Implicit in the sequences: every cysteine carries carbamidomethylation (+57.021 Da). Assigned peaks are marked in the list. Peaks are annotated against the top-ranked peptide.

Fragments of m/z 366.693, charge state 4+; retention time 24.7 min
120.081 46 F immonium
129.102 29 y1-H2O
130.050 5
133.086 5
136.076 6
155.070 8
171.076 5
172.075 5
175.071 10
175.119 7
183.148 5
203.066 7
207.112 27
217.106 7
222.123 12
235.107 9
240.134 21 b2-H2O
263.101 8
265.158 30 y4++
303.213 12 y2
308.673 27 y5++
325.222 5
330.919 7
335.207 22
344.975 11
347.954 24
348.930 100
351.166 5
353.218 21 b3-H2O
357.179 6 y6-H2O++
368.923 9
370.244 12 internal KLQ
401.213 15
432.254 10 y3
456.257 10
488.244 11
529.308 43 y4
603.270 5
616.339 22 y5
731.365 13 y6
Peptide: EKLQSFDSPERK
P(correct): 0.90
Elemental formula: C63H102N18O22
Explained intensity: 46%
Protein's organism: Homo sapiens
Precursor neutral mass: 1462.743 Da

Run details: This one is from Homo sapiens. Proteolytic enzyme: trypsin. Fragmentation: HCD.